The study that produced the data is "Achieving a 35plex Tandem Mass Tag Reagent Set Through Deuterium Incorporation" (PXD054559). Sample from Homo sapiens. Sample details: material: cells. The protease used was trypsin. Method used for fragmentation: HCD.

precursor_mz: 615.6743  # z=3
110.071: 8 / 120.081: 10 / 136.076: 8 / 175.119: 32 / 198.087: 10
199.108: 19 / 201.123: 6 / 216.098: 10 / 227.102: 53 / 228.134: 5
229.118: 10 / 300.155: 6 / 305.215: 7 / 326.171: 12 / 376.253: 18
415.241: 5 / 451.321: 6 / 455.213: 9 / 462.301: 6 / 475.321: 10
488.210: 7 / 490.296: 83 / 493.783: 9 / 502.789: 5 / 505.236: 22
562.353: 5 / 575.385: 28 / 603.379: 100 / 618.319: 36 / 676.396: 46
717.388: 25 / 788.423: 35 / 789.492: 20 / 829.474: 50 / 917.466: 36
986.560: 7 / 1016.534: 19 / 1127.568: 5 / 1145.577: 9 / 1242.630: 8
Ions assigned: {"175.119": "y1 +R", "505.236": "y4 +NTD", "618.319": "y5 +L", "717.388": "y6 +V", "788.423": "y7 +A", "917.466": "y8 +E", "1016.534": "y9 +V", "1145.577": "y10 +E", "1242.630": "y11 +P", "376.253": "b1 +[TMTpro]-A", "490.296": "b2 +N", "603.379": "b3 +I", "829.474": "b5 +PE", "488.210": "y4-NH3", "1127.568": "y10-H2O", "462.301": "a2", "575.385": "a3", "198.087": "int(NT-H2O)", "199.108": "int(PE-CO)", "201.123": "int(EV-CO)", "216.098": "int(NT)", "227.102": "int(PE)", "228.134": "int(NI)", "229.118": "int(EV)", "300.155": "int(VEA)", "326.171": "int(PEV)", "455.213": "int(PEVE)", "305.215": "whole tag"}
Peptide: [TMTpro]-ANIPEVEAVLNTDR
Confidence: almost certain
Calculated monoisotopic mass: 1843.9964 Da
Error: +2.5 ppm
Matched intensity: 83%
Protein: Short transient receptor potential channel 4-associated protein (TRPC4AP, Q8TEL6)
Position in protein: 491-504
Neutral mass: 1844.001 Da
Order not fixed by the main ion series: N11-D13